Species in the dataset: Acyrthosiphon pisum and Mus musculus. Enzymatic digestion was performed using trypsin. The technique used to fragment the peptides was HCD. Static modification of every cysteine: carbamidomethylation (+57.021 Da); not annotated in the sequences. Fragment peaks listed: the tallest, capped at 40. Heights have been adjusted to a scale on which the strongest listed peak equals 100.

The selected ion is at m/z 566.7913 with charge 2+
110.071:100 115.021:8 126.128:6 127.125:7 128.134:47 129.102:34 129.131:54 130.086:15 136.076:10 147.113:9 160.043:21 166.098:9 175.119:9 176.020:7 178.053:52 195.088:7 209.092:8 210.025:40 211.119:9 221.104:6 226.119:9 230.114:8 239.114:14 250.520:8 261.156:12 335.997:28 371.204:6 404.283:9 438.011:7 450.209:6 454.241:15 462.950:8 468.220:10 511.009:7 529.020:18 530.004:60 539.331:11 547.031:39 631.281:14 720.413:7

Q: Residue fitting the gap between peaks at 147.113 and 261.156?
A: The observed gap, 114.043, agrees with the residue mass of asparagine (N), 114.043.

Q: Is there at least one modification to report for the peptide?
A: The answer is no.

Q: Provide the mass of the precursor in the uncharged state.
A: 1131.568 Da; that is (m/z − 1.00728) times 2.

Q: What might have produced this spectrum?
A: HTTQYLQNK
Conf.: firm

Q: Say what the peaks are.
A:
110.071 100 imm. H
115.021 8 unknown
126.128 6 unknown
127.125 7 unknown
128.134 47 unknown
129.102 34 y1-H2O
129.131 54 unknown
130.086 15 y1-NH3
136.076 10 imm. Y
147.113 9 y1
160.043 21 unknown
166.098 9 unknown
175.119 9 unknown
176.020 7 unknown
178.053 52 unknown
195.088 7 unknown
209.092 8 unknown
210.025 40 unknown
211.119 9 a2
221.104 6 b2-H2O
226.119 9 unknown
230.114 8 unknown
239.114 14 b2
250.520 8 unknown
261.156 12 y2
335.997 28 unknown
371.204 6 y3-H2O
404.283 9 unknown
438.011 7 unknown
450.209 6 b4-H2O
454.241 15 unknown
462.950 8 unknown
468.220 10 b4
511.009 7 unknown
529.020 18 unknown
530.004 60 unknown
539.331 11 unknown
547.031 39 unknown
631.281 14 b5
720.413 7 unknown

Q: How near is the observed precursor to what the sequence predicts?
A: Using the theoretical m/z of 566.7909, one obtains an error of +0.7 ppm.

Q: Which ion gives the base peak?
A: m/z 110.071 is labelled imm. H, which refers to the immonium ion of histidine.

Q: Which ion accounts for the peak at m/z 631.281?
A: You are looking at b5 at m/z 631.281, which corresponds to the first 5 residues (HTTQY), charge 1+.

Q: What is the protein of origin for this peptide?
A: Acyl-coenzyme A amino acid N-acyltransferase 1 (Acnat1, A2AKK5, Mus musculus), residues 297 to 305.